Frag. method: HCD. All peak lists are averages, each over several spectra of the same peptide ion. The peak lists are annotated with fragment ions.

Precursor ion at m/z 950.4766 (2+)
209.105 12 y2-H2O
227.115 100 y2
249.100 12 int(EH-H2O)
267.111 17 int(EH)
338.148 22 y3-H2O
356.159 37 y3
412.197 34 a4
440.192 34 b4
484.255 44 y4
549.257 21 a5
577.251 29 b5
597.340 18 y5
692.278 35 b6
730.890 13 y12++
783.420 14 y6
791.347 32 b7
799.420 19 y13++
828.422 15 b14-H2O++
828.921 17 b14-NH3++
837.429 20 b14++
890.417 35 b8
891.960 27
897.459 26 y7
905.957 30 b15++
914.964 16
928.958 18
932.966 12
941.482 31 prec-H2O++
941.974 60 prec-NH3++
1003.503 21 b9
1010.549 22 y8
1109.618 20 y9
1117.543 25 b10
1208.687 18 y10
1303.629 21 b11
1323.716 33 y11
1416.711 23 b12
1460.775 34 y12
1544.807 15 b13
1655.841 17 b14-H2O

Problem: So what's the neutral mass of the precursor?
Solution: The neutral mass is 1898.939 Da, from (m/z − 1.00728) × 2.

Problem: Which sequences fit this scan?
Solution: TSNHHDVVLNWLKEHA, probability 0.99

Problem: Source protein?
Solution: Peroxiredoxin Bcp (bcp, P0AE52), residues 141 to 156.

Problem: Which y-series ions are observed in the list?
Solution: y2, y3, y4, y5, y6, y7, y8, y9, y10, y11, y12 and y13.

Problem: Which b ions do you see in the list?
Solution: b4, b5, b6, b7, b8, b9, b10, b11, b12, b13, b14 and b15.

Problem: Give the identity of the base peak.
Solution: m/z 227.115 = y2; the last 2 residues (HA), charge 1+.